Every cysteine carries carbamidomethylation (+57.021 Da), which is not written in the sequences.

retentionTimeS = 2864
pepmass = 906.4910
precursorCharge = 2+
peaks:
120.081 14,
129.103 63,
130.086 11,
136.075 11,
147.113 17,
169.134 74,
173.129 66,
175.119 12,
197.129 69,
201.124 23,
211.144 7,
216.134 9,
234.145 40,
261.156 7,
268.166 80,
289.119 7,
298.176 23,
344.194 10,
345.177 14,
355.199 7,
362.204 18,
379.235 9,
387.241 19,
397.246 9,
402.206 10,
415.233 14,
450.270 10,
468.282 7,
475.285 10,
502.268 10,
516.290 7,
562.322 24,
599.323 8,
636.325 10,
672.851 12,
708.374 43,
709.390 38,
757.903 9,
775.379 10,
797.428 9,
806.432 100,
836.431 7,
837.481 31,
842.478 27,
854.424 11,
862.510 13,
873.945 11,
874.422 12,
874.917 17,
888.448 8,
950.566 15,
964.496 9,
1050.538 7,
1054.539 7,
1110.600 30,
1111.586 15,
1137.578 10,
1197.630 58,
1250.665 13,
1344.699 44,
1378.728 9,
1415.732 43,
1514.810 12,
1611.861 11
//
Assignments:
mz,ion
120.081,immonium F
129.103,y1-H2O+
130.086,y1-NH3+
147.113,y1+
169.134,PV-CO internal
173.129,a2+
197.129,PV internal
201.124,b2+
211.144,LP internal
216.134,y2-H2O+
234.145,y2+
268.166,PVA internal
298.176,b3+
344.194,y3-H2O+
345.177,y3-NH3+
362.204,y3+
379.235,b4-H2O+
397.246,b4+
415.233,PVAF internal
450.270,b5-H2O+
468.282,b5+
475.285,y4+
502.268,PVAFS internal
562.322,y5+
599.323,y10++
672.851,y11++
708.374,y12++
709.390,y6+
757.903,y13++
797.428,y14-H2O++
806.432,y14++
837.481,y7+
950.566,y8+
1110.600,y9+
1197.630,y10+
1250.665,b11+
1344.699,y11+
1415.732,y12+
1514.810,y13+
1611.861,y14+
ID: SLPVAFSCLKFSLQSK, 99%
Mods: only the fixed ones | Molecular formula: C83H134N20O23S | Precursor error: +1.3 ppm | Explained intensity: 81% | Bonds covered: 14 of 15 | Observed mass: 1810.967 Da

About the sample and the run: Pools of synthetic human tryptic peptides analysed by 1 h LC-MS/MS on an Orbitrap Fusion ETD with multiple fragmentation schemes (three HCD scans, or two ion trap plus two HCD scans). Sample details: run type: standard. Tandem mass spectra were obtained by HCD. Sample: chemically synthesised peptides.